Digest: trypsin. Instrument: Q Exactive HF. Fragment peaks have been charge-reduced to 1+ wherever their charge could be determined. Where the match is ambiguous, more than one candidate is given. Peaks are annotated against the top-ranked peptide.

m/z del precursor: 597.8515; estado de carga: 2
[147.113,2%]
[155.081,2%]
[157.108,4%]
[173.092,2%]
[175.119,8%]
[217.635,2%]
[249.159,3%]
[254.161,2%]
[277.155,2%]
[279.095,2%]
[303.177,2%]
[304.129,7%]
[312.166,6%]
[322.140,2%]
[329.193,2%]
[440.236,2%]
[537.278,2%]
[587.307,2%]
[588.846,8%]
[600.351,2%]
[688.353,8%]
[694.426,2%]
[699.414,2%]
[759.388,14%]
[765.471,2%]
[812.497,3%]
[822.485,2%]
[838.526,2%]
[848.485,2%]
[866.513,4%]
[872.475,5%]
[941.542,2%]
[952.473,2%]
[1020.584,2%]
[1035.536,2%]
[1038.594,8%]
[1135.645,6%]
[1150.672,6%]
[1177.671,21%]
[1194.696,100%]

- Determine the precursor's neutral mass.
  The neutral mass is 1193.688 Da, from (m/z − 1.00728) × 2.

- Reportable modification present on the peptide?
  None.

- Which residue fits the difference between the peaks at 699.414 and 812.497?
  The step is 113.083; leucine or isoleucine (L/I) has residue mass 113.084 and matches it.

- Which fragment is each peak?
  175.12	y1
329.19	y3
600.35	y6
699.41	y7
812.50	y8
941.54	y9
1038.59	y10
254.16	b2
694.43	b6
866.51	b8
1020.58	b10
157.11	y1-H2O
312.17	y3-NH3
588.85	precursor-H2O++
1194.70	precursor

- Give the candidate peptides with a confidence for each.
  RPEIVVATPGR
Probability correct: 0.99
Alternatives: none found

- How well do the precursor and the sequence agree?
  The error is +0.3 ppm relative to the theoretical m/z of 597.8513.